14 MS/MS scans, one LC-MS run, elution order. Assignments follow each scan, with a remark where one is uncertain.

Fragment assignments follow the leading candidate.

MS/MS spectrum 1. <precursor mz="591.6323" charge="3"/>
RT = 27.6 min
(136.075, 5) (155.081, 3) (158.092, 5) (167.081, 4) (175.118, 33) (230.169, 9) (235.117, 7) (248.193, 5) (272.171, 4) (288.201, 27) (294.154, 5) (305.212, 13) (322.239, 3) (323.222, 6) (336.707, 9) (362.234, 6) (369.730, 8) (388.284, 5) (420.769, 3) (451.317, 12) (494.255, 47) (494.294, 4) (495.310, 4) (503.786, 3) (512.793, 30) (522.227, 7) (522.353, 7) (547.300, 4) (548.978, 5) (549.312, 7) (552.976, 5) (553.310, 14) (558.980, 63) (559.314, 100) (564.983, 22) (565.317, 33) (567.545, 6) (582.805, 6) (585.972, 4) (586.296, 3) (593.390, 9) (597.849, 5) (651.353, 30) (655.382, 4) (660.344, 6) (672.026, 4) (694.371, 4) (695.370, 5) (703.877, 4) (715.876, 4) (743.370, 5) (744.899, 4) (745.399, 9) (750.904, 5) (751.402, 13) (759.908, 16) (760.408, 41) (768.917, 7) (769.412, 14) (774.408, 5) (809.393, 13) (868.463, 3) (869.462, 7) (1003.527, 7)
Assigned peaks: y1 +R at 175.118 | y2 +L at 288.201 | y5 +PHE at 651.353 | b1 +[+304.2071]-G at 362.234 | b4²⁺ +PGR at 336.707 | y1-NH3 at 158.092 | y9-H3PO4 at 1003.527 | b4-NH3 at 655.382 | b8-H3PO4²⁺ at 512.793 | b11-H3PO4²⁺ at 694.371 | b12-H3PO4²⁺ at 750.904 | p-H3PO4³⁺ at 558.980 | intact tag at 305.212 | p-H3PO4³⁺ 13C at 559.314
First choice: [+304.2071]-GPGRPVSS[+79.9663]PHELR
Probability: 80%
Also possible: [+304.2071]-GPGRPVS[+79.9663]SPHELR [10%]

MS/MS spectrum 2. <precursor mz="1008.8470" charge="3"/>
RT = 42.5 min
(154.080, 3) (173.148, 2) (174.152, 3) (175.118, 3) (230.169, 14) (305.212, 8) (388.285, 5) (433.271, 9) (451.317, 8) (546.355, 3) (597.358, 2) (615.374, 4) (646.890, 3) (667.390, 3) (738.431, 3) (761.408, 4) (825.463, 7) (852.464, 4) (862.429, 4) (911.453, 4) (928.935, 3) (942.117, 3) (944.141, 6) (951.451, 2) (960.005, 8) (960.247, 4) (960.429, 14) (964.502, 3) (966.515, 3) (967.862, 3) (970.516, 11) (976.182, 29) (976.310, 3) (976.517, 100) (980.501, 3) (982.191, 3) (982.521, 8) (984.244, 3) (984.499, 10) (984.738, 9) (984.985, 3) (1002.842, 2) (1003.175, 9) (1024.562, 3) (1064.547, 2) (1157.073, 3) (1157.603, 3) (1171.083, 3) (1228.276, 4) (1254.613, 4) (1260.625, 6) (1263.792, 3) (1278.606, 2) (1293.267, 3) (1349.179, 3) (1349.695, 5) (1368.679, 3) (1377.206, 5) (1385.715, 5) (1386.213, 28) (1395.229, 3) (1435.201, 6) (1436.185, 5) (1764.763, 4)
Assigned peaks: y1 +K[+304.2071] at 451.317 | y3 +SE at 667.390 | y4 +A at 738.431 | y6 +GG at 852.464 | y10²⁺ at 825.463 | b1 +[+304.2071]-Q at 433.271 | b2 +L at 546.355 | b3-H3PO4 at 615.374 | b19-H2O²⁺ at 1278.606 | p-H3PO4³⁺ at 976.182 | p-H2O³⁺ at 1002.842 | p-NH3³⁺ at 1003.175 | intact tag at 305.212
First choice: [+304.2071]-QLS[+79.9663]GQSTSSDTTYK[+304.2071]GGASEK[+304.2071]
Probability: 40%
Also possible: [+304.2071]-QLSGQS[+79.9663]TSSDTTYK[+304.2071]GGASEK[+304.2071] [10%]; [+304.2071]-QLSGQSTS[+79.9663]SDTTYK[+304.2071]GGASEK[+304.2071] [10%]; [+304.2071]-QLSGQSTSS[+79.9663]DTTYK[+304.2071]GGASEK[+304.2071] [10%]; anything else [30%]

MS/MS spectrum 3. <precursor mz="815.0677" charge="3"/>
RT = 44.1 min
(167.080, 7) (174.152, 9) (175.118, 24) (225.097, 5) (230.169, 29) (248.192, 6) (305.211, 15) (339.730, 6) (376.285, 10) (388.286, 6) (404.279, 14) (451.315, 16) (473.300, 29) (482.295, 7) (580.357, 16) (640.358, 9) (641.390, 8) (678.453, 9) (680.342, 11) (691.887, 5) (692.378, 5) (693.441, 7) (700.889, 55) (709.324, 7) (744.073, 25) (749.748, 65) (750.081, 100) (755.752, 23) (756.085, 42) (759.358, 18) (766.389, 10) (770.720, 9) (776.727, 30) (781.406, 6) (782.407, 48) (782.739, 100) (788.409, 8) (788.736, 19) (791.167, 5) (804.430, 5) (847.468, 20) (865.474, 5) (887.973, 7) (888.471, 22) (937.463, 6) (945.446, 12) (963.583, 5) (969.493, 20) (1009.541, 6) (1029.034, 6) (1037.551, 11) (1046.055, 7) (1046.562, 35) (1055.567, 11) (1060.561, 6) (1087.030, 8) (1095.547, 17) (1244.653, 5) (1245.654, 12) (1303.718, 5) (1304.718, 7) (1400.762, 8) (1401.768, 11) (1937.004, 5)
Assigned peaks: y1 +R at 175.118 | y3 +K[+304.2071]A at 678.453 | y3²⁺ at 339.730 | y6 +GLD at 963.583 | y6²⁺ at 482.295 | y9 +PEN at 1303.718 | y10 +P at 1400.762 | y10²⁺ at 700.889 | b1 +[+304.2071]-V at 404.279 | y10-H2O²⁺ at 691.887 | y10-NH3²⁺ at 692.378 | y14-H3PO4²⁺ at 887.973 | b2-H3PO4 at 473.300 | b4-H3PO4 at 641.390 | b6-H3PO4 at 945.446 | a1 at 376.285 | p-H3PO4³⁺ at 782.407 | intact tag at 305.211 | p-H3PO4³⁺ 13C at 782.739 | y9 13C at 1304.718 | y10 13C at 1401.768
First choice: [+304.2071]-VS[+79.9663]PAHS[+79.9663]PPENGLDK[+304.2071]AR
Probability: 99%
Also possible: -
Mass error: -5.8 ppm

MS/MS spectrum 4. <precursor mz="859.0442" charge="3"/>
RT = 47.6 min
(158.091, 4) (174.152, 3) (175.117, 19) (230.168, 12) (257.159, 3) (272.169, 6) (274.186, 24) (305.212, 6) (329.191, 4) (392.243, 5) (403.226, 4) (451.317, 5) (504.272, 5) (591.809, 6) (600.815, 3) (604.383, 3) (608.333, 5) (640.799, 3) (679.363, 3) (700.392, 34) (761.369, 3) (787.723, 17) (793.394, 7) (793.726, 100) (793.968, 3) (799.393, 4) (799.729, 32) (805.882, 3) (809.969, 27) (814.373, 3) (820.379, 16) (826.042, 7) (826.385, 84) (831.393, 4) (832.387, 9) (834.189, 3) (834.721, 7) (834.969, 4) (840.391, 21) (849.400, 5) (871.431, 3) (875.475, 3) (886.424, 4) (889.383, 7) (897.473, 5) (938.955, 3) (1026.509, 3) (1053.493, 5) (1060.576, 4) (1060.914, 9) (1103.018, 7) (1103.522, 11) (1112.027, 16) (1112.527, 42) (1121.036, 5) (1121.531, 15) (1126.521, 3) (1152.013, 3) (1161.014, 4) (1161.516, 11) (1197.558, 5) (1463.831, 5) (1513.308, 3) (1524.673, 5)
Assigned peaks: y1 +R at 175.117 | y2 +V at 274.186 | y3 +E at 403.226 | y4 +T at 504.272 | y6 +PV at 700.392 | y11²⁺ at 640.799 | b1 +[+304.2071]-S at 392.243 | y1-NH3 at 158.091 | y2-NH3 at 257.159 | y9-H3PO4 at 897.473 | y10-H3PO4 at 1026.509 | y11-H3PO4²⁺ at 591.809 | y17-H3PO4²⁺ at 886.424 | b3-H3PO4 at 608.333 | b4-H3PO4 at 679.363 | b9-H3PO4 at 1197.558 | b13-H3PO4²⁺ at 805.882 | b14-H3PO4²⁺ at 889.383 | b19-H3PO4²⁺ at 1152.013 | p-H3PO4³⁺ at 826.385 | intact tag at 305.212
First choice: [+304.2071]-SFS[+79.9663]ASQSTDREGAS[+79.9663]PVTEVR
Probability: 90%
Also possible: -
Mass error: -8.4 ppm

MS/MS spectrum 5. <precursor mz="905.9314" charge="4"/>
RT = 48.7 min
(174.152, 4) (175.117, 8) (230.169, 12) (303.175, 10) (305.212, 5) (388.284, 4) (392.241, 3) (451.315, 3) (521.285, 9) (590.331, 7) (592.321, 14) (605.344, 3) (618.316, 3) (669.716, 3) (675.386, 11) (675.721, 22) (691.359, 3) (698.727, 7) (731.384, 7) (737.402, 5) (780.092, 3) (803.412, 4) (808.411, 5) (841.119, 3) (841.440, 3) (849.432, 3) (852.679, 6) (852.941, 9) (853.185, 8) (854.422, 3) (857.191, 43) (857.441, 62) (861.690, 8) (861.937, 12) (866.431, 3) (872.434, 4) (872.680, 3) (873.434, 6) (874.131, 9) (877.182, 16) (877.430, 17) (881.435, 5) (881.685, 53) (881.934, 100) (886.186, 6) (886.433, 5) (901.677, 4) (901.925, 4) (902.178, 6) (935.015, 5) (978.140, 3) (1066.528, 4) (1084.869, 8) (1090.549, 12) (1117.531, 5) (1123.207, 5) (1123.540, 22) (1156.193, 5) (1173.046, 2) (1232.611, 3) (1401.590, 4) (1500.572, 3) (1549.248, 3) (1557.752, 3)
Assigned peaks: y1 +R at 175.117 | y2 +Q at 303.175 | y5 +SVE at 618.316 | y7²⁺ +K[+304.2071]E at 590.331 | y9²⁺ +SD at 691.359 | y10³⁺ +K[+304.2071] at 605.344 | y12³⁺ +PI at 675.386 | b1 +[+304.2071]-S at 392.241 | b2 +E at 521.285 | b3 +A at 592.321 | b5 +PN at 803.412 | b6-H3PO4 at 872.434 | p-H3PO4⁴⁺ at 881.435 | p-NH3⁴⁺ at 901.677 | intact tag at 305.212 | y12³⁺ 13C at 675.721 | p-NH3⁴⁺ 13C at 901.925 | p-NH3⁴⁺ 13C2 at 902.178
First choice: [+304.2071]-SEAPNS[+79.9663]SEEDS[+79.9663]PIK[+304.2071]SDK[+304.2071]ESVEQR
Probability: 45%
Also possible: [+304.2071]-SEAPNSS[+79.9663]EEDS[+79.9663]PIK[+304.2071]SDK[+304.2071]ESVEQR [20%]; [+304.2071]-SEAPNS[+79.9663]S[+79.9663]EEDSPIK[+304.2071]SDK[+304.2071]ESVEQR [10%]; [+304.2071]-SEAPNSSEEDS[+79.9663]PIK[+304.2071]S[+79.9663]DK[+304.2071]ESVEQR [5%]; anything else [20%]

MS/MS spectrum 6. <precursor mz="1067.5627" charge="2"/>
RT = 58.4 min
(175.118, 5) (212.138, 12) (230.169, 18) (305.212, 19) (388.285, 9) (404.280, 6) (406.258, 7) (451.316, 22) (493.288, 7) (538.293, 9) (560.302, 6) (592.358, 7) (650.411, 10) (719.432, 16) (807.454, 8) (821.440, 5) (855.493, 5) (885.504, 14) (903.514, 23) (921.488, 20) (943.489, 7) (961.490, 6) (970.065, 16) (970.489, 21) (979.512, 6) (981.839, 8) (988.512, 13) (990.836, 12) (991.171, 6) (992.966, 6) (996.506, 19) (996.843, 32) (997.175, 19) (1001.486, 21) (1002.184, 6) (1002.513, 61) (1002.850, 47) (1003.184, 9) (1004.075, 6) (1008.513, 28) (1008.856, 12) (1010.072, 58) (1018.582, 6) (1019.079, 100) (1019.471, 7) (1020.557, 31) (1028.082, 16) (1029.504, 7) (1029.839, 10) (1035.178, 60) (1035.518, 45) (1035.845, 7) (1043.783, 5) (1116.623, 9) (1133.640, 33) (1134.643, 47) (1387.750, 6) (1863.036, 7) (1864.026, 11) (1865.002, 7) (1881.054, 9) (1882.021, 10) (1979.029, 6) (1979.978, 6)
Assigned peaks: y1 +K[+304.2071] at 451.316 | y3 +AQ at 650.411 | y6 +PSS[+79.9663] at 1001.486 | b1 +[+304.2071]-T at 406.258 | b2 +S at 493.288 | b3 +V at 592.358 | b5 +SQ at 807.454 | b6 +N at 921.488 | b7 +V at 1020.557 | b8 +I at 1133.640 | y4-H3PO4 at 719.432 | y6-H3PO4 at 903.514 | b8-NH3 at 1116.623 | p-H3PO4²⁺ at 1018.582 | intact tag at 305.212
First choice: [+304.2071]-TSVSQNVIPSS[+79.9663]AQK[+304.2071]
Probability: 95%
Also possible: -
Mass error: -10.3 ppm

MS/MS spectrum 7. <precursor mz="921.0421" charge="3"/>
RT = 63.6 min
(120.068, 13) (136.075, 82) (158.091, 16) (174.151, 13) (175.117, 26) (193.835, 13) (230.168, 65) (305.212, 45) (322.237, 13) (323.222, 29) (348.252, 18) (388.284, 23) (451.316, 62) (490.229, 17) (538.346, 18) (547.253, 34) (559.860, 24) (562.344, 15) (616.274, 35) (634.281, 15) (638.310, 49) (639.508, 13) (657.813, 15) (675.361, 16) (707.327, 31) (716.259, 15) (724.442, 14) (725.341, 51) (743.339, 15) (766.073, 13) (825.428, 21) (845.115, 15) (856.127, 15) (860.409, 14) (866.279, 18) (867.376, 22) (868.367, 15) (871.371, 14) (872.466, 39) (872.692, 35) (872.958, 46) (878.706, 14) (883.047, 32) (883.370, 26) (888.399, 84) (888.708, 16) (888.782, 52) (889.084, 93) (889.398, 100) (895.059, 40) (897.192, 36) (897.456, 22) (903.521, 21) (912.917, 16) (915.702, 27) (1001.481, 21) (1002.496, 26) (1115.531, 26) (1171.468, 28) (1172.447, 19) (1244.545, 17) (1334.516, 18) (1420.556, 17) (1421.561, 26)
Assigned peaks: y1 +R at 175.117 | y6 at 490.229 | y7 +G at 547.253 | y14²⁺ at 716.259 | b3 +[+304.2071]-SMD at 638.310 | b4 +S at 725.341 | b5 +Y at 888.399 | b6 +L at 1001.481 | b7 +N at 1115.531 | y1-NH3 at 158.091 | y8-H3PO4 at 616.274 | y10-H3PO4 at 867.376 | y15-H3PO4 at 1420.556 | b4-H2O at 707.327 | a5 at 860.409 | immonium Y at 136.075 | intact tag at 305.212 | y15-H3PO4 13C at 1421.561
First choice: [+304.2071]-SMDSYLNQSYGMDNHS[+79.9663]GGGGGSR
Probability: 98%
Also possible: -
Mass error: -6.7 ppm

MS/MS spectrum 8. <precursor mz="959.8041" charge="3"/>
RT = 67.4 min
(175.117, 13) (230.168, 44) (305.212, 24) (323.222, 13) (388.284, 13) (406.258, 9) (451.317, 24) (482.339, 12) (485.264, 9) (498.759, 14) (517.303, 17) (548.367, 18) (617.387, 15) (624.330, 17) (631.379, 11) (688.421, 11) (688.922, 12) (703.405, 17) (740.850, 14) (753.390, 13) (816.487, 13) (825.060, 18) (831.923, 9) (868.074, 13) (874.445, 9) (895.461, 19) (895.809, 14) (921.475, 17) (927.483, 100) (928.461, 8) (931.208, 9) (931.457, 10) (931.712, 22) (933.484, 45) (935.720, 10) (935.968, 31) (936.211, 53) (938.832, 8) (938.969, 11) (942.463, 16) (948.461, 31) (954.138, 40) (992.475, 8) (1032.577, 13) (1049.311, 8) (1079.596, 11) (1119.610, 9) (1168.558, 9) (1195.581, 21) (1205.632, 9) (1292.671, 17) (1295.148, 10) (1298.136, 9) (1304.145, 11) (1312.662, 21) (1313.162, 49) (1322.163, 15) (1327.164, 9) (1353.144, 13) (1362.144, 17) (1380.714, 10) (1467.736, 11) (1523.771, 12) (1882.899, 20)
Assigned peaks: y1 +R at 175.117 | y5 at 517.303 | y7 +SV at 703.405 | y8 +L at 816.487 | y12 at 1205.632 | y13 +S at 1292.671 | b1 +[+304.2071]-T at 406.258 | b6²⁺ at 498.759 | b3-H3PO4 at 631.379 | b12-H2O²⁺ at 740.850 | p-NH3³⁺ at 954.138 | intact tag at 305.212
First choice: [+304.2071]-TRS[+79.9663]GPLPSSSGSSSSSSQLSVATLGR
Probability: 65%
Also possible: [+304.2071]-TRSGPLPS[+79.9663]SSGSSSSSSQLSVATLGR [10%]; [+304.2071]-TRSGPLPSSS[+79.9663]GSSSSSSQLSVATLGR [5%]; [+304.2071]-TRSGPLPSS[+79.9663]SGSSSSSSQLSVATLGR [5%]; anything else [15%]

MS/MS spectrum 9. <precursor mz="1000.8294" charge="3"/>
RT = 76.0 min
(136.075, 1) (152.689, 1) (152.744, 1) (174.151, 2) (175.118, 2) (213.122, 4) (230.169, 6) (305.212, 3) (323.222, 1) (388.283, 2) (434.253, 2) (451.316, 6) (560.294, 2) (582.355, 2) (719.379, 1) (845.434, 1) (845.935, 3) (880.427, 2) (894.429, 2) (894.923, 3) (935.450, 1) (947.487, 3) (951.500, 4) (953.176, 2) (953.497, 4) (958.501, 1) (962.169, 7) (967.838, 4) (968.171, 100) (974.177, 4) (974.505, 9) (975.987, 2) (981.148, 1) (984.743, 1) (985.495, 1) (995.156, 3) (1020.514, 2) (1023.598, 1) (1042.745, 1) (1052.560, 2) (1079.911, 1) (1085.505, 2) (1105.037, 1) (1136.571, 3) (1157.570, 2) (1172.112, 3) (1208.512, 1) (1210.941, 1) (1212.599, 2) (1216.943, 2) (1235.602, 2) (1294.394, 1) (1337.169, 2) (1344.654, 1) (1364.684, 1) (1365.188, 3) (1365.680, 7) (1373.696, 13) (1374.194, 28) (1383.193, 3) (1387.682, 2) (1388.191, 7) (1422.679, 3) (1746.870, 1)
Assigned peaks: y1 +K[+304.2071] at 451.316 | y2 +M at 582.355 | y9²⁺ at 719.379 | y15²⁺ at 1020.514 | y17²⁺ +FR at 1172.112 | b1 +[+304.2071]-E at 434.253 | b3-H3PO4 at 560.294 | p-H3PO4³⁺ at 968.171 | p-NH3³⁺ at 995.156 | intact tag at 305.212
First choice: [+304.2071]-EGS[+79.9663]FRVTTATEQAEREEIMK[+304.2071]
Probability: 85%
Also possible: anything else [15%]
Mass error: -8.6 ppm

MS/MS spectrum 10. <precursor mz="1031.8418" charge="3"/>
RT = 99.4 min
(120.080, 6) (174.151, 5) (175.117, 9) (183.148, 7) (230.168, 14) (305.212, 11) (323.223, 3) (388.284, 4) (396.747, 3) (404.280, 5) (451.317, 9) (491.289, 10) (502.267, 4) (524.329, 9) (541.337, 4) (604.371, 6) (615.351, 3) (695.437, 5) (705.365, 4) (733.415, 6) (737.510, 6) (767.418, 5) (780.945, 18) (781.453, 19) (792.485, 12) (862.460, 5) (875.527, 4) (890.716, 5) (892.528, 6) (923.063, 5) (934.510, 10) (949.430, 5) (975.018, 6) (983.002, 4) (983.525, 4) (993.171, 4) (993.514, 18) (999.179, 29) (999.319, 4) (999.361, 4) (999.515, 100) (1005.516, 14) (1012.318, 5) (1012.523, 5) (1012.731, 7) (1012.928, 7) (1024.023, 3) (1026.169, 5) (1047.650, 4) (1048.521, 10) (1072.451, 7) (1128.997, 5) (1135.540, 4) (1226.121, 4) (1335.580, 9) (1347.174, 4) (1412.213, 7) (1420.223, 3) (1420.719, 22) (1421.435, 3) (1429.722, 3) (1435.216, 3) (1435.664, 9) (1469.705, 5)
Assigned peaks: y1 +R at 175.117 | y5 at 502.267 | y6 +I at 615.351 | y7 +K[+304.2071] at 1047.650 | y7²⁺ at 524.329 | y12²⁺ at 780.945 | b1 +[+304.2071]-W at 491.289 | b2 +L at 604.371 | b3 +E at 733.415 | b4 +E at 862.460 | b6 +AD at 1048.521 | b7 +S at 1135.540 | b11-H3PO4 at 1435.664 | p-H3PO4³⁺ at 999.179 | p-NH3³⁺ at 1026.169 | intact tag at 305.212 | y12²⁺ 13C at 781.453 | p-H3PO4³⁺ 13C at 999.515
First choice: [+304.2071]-WLEEADSSSGS[+79.9663]PTSIDK[+304.2071]IAAQGR
Probability: 65%
Also possible: [+304.2071]-WLEEADSSS[+79.9663]GSPTSIDK[+304.2071]IAAQGR [15%]; [+304.2071]-WLEEADSS[+79.9663]SGSPTSIDK[+304.2071]IAAQGR [10%]

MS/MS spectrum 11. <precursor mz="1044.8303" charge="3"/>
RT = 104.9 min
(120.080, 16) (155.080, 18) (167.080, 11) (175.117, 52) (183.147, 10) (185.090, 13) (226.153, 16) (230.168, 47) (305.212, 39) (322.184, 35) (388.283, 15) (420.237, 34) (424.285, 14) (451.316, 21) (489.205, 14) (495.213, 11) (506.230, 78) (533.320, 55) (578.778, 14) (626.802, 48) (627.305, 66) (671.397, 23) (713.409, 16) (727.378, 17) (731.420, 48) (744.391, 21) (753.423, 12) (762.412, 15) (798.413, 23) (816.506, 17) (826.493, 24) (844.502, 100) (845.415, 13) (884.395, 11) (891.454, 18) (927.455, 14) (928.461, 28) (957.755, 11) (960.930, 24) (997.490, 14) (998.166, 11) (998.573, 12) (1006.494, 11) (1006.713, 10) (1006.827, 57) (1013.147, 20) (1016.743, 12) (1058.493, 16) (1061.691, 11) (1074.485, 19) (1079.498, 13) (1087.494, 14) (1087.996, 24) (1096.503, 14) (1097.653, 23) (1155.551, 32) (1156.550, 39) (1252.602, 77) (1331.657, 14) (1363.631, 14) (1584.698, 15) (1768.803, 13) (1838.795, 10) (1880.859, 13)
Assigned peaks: y1 +R at 175.117 | y6 at 727.378 | y7 +A at 798.413 | y8 +E at 927.455 | y9 +M at 1058.493 | y10 +P at 1155.551 | y11 +P at 1252.602 | y11²⁺ at 626.802 | y16²⁺ at 884.395 | b1 +[+304.2071]-D at 420.237 | b2 +L at 533.320 | b4 +PT at 731.420 | b5 +I at 844.502 | b7 +PG at 998.573 | b15 at 1880.859 | y12-H2O at 1363.631 | b4-H2O at 713.409 | b5-H2O at 826.493 | a5 at 816.506 | intact tag at 305.212 | y11²⁺ 13C at 627.305 | y10 13C at 1156.550
First choice: [+304.2071]-DLPTIPGVTS[+79.9663]PSSDEPPMEASQSHLR
Probability: 85%
Also possible: [+304.2071]-DLPTIPGVT[+79.9663]SPSSDEPPMEASQSHLR [10%]
Mass error: -3.7 ppm

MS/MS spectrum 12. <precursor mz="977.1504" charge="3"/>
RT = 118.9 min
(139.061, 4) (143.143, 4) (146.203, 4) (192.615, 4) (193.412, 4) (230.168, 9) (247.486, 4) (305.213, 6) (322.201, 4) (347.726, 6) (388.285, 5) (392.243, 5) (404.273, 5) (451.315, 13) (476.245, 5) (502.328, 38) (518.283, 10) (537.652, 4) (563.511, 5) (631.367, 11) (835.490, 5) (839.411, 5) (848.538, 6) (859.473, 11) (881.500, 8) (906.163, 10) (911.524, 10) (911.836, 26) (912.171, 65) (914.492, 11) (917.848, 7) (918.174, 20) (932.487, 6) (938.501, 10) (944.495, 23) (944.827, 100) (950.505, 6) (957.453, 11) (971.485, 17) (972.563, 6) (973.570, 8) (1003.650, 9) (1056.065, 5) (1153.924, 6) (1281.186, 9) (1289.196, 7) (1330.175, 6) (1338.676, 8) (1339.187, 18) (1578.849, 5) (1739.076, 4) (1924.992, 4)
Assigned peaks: y1 +K[+304.2071] at 451.315 | y3²⁺ +SR at 347.726 | y4²⁺ +L at 404.273 | y6 +PV at 1003.650 | y6²⁺ at 502.328 | b1 +[+304.2071]-S at 392.243 | b6 at 957.453 | b3-H3PO4 at 518.283 | b4-H3PO4 at 631.367 | b6-H3PO4 at 859.473 | b7-H3PO4 at 972.563 | p-H3PO4³⁺ at 944.495 | p-NH3³⁺ at 971.485 | intact tag at 305.213
First choice: [+304.2071]-SGS[+79.9663]IVELIAGGGSSC[+57.0215]S[+79.9663]PVLSRK[+304.2071]
Probability: 60%
Also possible: [+304.2071]-SGS[+79.9663]IVELIAGGGS[+79.9663]SC[+57.0215]SPVLSRK[+304.2071] [15%]; [+304.2071]-SGS[+79.9663]IVELIAGGGSS[+79.9663]C[+57.0215]SPVLSRK[+304.2071] [10%]; anything else [15%]

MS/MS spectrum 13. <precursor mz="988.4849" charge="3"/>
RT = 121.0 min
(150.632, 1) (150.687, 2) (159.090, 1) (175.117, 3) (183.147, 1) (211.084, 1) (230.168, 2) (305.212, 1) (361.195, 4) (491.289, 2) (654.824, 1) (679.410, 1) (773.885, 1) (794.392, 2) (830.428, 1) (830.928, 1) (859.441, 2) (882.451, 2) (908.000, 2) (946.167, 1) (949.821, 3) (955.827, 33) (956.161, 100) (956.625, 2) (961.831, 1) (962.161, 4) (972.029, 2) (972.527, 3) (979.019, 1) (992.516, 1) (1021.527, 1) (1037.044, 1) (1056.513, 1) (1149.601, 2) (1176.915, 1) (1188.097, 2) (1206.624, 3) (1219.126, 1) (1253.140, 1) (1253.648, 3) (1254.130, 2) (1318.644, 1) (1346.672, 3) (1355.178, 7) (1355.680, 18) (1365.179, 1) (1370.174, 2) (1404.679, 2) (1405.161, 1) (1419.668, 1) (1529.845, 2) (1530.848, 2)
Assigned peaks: y1 +R at 175.117 | y2 +W at 361.195 | b1 +[+304.2071]-W at 491.289 | b4 +SSE at 794.392 | b10²⁺ at 773.885 | b11²⁺ +L at 830.428 | b15²⁺ at 992.516 | y9-H3PO4 at 882.451 | y12-H3PO4 at 1149.601 | y13-H3PO4 at 1206.624 | y16-H3PO4 at 1529.845 | y19-H3PO4²⁺ at 972.029 | y23-H3PO4²⁺ at 1188.097 | b22-H3PO4²⁺ at 1253.140 | p-H3PO4³⁺ at 955.827 | immonium W at 159.090 | intact tag at 305.212 | b11²⁺ 13C at 830.928 | p-H3PO4³⁺ 13C at 956.161 | y19-H3PO4²⁺ 13C at 972.527 | b22-H3PO4²⁺ 13C at 1253.648 | y16-H3PO4 13C at 1530.848
First choice: [+304.2071]-WSSEEERQPLLGPGLGPGLGAS[+79.9663]WR
Probability: 90%
Also possible: -
Mass error: -11.3 ppm

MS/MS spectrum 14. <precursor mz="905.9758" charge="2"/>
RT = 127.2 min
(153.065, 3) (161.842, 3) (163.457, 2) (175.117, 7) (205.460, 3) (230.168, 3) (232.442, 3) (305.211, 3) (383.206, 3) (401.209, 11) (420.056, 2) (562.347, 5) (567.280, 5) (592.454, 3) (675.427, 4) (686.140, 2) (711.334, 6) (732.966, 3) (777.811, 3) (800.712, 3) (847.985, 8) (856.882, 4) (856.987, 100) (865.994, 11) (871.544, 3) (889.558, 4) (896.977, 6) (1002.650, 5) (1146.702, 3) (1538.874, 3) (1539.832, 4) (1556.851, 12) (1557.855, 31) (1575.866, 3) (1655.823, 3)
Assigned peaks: y1 +R at 175.117 | y3 +PE at 401.209 | b3 +[+304.2071]-GSL at 562.347 | b4 +L at 675.427 | b6 +TI at 889.558 | b7 +L at 1002.650 | b9 +GS at 1146.702 | y3-H2O at 383.206 | y5-H3PO4 at 567.280 | y7-H3PO4 at 711.334 | b6-H2O at 871.544 | b13-H3PO4 at 1538.874 | p-H3PO4²⁺ at 856.987 | p-H2O²⁺ at 896.977 | intact tag at 305.211
First choice: [+304.2071]-GSLLTILGSPS[+79.9663]PER
Probability: 98%
Also possible: -
Mass error: -10.6 ppm

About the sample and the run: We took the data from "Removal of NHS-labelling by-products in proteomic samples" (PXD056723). Species listed for the study: Homo sapiens and Bos taurus. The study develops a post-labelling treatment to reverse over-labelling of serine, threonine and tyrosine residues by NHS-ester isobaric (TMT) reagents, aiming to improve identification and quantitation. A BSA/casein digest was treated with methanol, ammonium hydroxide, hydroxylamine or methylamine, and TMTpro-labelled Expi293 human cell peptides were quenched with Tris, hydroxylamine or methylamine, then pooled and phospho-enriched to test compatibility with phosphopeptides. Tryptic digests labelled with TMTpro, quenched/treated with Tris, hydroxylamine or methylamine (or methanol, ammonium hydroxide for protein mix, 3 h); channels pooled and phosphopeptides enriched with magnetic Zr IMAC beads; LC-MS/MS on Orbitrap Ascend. Sample details: strain: Expi293; material: cell line tryptic peptides; treatment: pooled quench conditions; extract: phosphopeptide enriched (Zr IMAC); pooled channels: Tris, hydroxylamine, methylamine quench. Protease for the digest: trypsin. Setup: Orbitrap Ascend, HCD.